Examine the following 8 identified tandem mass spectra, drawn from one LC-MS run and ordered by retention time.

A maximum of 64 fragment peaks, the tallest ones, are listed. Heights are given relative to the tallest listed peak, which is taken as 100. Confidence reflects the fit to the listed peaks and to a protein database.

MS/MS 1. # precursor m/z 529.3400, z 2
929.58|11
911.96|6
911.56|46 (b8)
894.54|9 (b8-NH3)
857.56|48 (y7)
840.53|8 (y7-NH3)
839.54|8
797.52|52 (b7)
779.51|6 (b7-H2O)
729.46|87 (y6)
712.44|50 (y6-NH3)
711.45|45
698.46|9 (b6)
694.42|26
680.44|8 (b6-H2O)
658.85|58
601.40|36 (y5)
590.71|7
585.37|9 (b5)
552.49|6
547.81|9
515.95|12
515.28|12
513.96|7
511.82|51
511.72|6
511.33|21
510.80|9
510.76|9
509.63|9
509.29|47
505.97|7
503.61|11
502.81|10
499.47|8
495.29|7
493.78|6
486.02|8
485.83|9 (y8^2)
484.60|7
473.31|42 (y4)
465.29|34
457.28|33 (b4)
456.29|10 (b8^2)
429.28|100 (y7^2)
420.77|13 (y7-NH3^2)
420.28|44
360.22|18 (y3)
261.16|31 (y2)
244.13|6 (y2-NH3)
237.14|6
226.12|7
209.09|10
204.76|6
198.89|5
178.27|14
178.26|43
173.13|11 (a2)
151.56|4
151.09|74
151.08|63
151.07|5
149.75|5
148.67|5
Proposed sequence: SLKQKLVNK 99%
Theoretical neutral mass: 1056.6655 Da | Precursor error: -0.1 ppm | Bond coverage: 8 of 8 | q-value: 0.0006 | Order taken from the database: none

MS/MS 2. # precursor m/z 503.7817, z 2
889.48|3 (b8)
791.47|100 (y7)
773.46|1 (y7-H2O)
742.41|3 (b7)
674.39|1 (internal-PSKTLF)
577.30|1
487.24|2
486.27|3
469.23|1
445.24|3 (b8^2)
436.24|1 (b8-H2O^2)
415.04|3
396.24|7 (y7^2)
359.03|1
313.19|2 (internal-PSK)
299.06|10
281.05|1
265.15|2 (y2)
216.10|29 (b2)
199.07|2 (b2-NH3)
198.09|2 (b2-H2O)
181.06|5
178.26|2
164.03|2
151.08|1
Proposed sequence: SQPSKTLFV 90%
Theoretical neutral mass: 1005.5495 Da | Precursor error: -0.6 ppm | Bond coverage: 3 of 8 | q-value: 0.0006 | Order taken from the database: S1-Q2, P3-L7

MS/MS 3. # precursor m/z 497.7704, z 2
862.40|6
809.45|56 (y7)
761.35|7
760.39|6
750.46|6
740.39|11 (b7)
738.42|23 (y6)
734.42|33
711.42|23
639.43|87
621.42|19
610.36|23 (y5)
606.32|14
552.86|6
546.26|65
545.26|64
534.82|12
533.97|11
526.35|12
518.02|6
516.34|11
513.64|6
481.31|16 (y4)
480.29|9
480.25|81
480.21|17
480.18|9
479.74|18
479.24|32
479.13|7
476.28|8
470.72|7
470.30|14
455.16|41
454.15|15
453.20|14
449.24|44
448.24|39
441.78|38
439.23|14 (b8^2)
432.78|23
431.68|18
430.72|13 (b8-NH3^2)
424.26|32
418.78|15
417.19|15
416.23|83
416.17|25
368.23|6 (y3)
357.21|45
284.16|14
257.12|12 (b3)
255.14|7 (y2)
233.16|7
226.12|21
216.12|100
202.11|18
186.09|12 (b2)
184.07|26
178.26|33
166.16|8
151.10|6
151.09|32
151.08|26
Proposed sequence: GQAQEILHV 90%
Theoretical neutral mass: 993.5243 Da | Precursor error: +1.9 ppm | Bond coverage: 7 of 8 | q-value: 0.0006 | Order taken from the database: G1-Q2

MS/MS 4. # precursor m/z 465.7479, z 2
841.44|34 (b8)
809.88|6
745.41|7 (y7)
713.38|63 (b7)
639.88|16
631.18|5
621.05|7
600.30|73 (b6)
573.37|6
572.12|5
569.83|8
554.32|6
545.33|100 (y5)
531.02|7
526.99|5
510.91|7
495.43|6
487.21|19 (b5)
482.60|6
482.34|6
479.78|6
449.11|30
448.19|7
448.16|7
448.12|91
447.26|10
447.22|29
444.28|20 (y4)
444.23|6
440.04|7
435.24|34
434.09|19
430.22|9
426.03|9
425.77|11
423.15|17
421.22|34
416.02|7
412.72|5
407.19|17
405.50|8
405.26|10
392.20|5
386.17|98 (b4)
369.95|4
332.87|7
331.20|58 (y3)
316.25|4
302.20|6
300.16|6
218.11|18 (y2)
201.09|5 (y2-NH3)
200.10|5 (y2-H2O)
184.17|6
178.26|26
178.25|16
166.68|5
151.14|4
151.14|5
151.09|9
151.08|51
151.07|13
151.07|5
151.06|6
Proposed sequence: GQAETLLQA 99%
Theoretical neutral mass: 929.4818 Da | Precursor error: -0.6 ppm | Bond coverage: 6 of 8 | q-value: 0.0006 | Order taken from the database: G1-Q2, A3-E4

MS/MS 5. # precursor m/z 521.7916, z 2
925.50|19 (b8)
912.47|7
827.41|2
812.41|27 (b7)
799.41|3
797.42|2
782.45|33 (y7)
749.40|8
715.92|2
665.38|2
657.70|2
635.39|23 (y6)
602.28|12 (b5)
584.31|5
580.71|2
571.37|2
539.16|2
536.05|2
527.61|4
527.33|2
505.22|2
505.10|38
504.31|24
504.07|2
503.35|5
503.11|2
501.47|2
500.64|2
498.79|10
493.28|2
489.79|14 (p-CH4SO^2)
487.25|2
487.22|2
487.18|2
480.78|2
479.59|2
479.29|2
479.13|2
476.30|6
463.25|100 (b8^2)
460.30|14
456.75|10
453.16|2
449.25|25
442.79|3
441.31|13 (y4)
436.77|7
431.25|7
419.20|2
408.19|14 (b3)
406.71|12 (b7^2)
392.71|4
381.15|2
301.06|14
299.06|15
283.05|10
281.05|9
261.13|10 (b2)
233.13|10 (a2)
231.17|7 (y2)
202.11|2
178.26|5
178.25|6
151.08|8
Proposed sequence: M[+15.9949]LFGHPLLV 99%
Theoretical neutral mass: 1041.5681 Da | Precursor error: +0.5 ppm | Bond coverage: 5 of 8 | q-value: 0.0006 | Order taken from the database: M1-L2, G4-H5, P6-L7

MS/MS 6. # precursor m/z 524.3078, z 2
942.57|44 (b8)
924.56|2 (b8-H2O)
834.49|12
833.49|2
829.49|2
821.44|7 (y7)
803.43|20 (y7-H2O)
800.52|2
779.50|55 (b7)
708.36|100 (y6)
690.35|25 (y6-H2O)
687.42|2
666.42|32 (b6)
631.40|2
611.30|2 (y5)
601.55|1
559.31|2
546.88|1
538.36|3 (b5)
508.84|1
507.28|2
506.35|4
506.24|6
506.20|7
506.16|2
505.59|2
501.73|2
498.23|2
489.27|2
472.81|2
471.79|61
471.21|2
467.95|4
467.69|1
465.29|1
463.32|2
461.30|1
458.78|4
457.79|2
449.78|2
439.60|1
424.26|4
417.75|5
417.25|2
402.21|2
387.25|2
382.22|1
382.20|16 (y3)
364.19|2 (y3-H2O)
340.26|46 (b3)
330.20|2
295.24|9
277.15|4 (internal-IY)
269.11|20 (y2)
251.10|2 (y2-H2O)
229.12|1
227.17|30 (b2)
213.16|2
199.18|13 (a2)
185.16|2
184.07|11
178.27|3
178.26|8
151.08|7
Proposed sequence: LLLPTQIYS 99%
Theoretical neutral mass: 1046.6012 Da | Precursor error: -0.1 ppm | Bond coverage: 7 of 8 | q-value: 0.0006 | Order taken from the database: none

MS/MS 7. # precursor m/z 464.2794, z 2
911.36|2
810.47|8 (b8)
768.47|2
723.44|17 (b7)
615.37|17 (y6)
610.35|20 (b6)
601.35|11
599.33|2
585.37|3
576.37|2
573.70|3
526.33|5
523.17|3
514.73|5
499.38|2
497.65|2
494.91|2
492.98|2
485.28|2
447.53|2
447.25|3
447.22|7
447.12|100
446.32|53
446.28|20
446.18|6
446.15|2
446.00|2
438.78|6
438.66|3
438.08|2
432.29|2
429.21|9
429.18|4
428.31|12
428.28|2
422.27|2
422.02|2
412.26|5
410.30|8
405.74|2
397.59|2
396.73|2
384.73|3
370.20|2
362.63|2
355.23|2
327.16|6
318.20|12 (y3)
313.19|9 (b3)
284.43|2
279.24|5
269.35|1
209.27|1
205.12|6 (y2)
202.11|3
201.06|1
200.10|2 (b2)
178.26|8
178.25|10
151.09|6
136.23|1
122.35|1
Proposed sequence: AQLPSLLSV 99%
Theoretical neutral mass: 926.5437 Da | Precursor error: +0.6 ppm | Bond coverage: 5 of 8 | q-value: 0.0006 | Order taken from the database: A1-Q2, P4-L6

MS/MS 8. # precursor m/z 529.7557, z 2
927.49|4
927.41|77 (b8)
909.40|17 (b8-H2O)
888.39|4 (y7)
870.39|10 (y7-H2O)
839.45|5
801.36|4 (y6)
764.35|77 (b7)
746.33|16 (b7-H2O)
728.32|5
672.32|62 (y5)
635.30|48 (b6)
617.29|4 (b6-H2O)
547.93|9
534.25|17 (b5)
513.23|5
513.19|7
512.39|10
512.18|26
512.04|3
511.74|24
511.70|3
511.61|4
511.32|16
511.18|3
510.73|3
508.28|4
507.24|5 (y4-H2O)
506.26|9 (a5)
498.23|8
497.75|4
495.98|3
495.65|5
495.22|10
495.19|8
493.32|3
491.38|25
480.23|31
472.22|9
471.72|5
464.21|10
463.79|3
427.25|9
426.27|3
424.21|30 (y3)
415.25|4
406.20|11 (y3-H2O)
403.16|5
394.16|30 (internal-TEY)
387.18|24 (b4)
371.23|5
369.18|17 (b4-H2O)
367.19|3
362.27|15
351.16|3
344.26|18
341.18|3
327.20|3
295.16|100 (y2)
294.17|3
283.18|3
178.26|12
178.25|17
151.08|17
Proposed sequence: GLSEFTEYL 99%
Theoretical neutral mass: 1057.4968 Da | Precursor error: +0.1 ppm | Bond coverage: 7 of 8 | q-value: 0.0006 | Order taken from the database: G1-L2

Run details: Sample from Homo sapiens. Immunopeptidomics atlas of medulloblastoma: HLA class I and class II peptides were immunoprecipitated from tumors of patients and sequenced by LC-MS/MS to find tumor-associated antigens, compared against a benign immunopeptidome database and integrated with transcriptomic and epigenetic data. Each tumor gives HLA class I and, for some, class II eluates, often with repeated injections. Recorded for this sample: material: brain tumor tissue; clinical group: medulloblastoma; extract: HLA class I immunoprecipitation (W6/32). No protease digestion was performed before the peptides were measured. Note that the data were acquired on Orbitrap Fusion Lumos with CID fragmentation.